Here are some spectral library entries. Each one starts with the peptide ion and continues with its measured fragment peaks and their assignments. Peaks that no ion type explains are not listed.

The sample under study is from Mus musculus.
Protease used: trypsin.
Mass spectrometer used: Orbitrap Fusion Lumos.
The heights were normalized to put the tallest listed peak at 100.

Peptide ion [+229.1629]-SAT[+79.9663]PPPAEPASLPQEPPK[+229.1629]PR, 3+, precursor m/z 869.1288
141.102 4 PA-28 internal
169.096 7 PA internal
195.112 4 PP internal
226.118 4 PQ internal
227.102 6 EP internal
230.169 18 tag ion
238.118 12 PAS-18 internal
256.128 10 PAS internal
258.108 3 QE internal
272.171 6 y2
298.139 5 PAE internal
317.202 6 b1
355.160 5 PQE internal
360.243 5 a2
363.202 3 PPPA internal
388.239 4 b2
395.192 12 PPAE internal
412.270 19 y5^2
471.275 100 b3-98
492.244 14 PPPAE internal
568.329 10 b4-98
569.253 7 b3
589.347 25 y8^2
709.454 3 y4-17
726.481 4 y4
773.450 7 y12^2
806.506 7 y5-17
823.534 43 y5
836.471 3 prec-98^3
962.513 12 b8-98
970.542 10 y16^2
971.044 22 y16^2 iso1
1019.068 12 y17^2
1019.569 27 y17^2 iso1
1060.489 8 b8
1080.632 4 y7
1160.662 6 y8-17
1177.687 54 y8
1377.807 4 y10
1378.803 4 y10 iso1
1545.892 14 y12
1546.894 16 y12 iso1
1843.018 4 y15
1844.023 7 y15 iso1
Probability correct: 99%

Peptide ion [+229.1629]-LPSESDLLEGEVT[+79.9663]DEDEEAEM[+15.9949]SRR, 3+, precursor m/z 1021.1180
102.055 6 immonium E
112.087 5 immonium R-17
175.119 30 y1
230.170 100 tag ion
315.259 39 a1
343.254 57 b1
356.109 5 EDE-18 internal
374.118 5 EDE internal
418.252 6 y3
480.230 16 y8-64^2
501.289 6 y4-64
512.229 9 y8^2
516.193 16 PSESD internal
602.265 16 y10-64^2
602.767 21 y10-64^2 iso1
629.276 7 PSESDL internal
634.265 9 y10^2
634.764 11 y10^2 iso1
656.381 10 b4
743.413 5 b5
858.441 63 b6
959.454 5 y8-64
971.524 32 b7
1084.609 9 b8
1085.611 10 b8 iso1
1213.648 17 b9
1399.713 7 b11
Probability correct: 98%

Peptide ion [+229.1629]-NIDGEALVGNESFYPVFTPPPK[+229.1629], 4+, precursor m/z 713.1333
102.055 14 immonium E
120.081 47 immonium F
136.075 19 immonium Y
169.133 15 PV-28 internal
195.112 6 PP internal
197.128 18 PV internal
230.170 62 tag ion
244.092 6 NE internal
285.694 37 y3^2
334.220 49 y4^2
344.197 8 PVF internal
376.275 79 y1
457.296 10 b2
473.328 59 y2
570.380 62 y3
572.323 21 b3
629.346 7 b4
667.433 100 y4
730.390 6 a5
758.387 53 b5
768.479 10 y5
829.424 86 b6
914.512 6 a7
942.506 52 b7
1041.575 23 b8
1098.595 6 b9
Probability correct: 99%

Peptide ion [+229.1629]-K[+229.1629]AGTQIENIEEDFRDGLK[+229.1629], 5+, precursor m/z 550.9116
102.055 7 immonium E
120.080 3 immonium F
230.170 15 tag ion
358.247 3 b3^2
376.275 12 y1
399.765 7 b4-18^2
408.770 18 b4^2
419.203 6 DFR internal
463.794 5 b5-18^2
472.799 100 b5^2
482.792 29 y6^2
529.341 36 b6^2
540.305 11 y7^2
546.381 36 y3
593.863 35 b7^2
595.821 4 y8-18^2
604.826 26 y8^2
641.878 4 b8-18^2
642.372 5 b8-17^2
650.884 36 b8^2
660.342 9 y9-18^2
661.408 8 y4
669.348 46 y9^2
725.890 10 y10^2
774.401 3 y11-17^2
774.899 4 y11-17^2 iso1
782.911 20 y11^2
847.432 6 y12^2
944.590 3 b5
Probability correct: 99%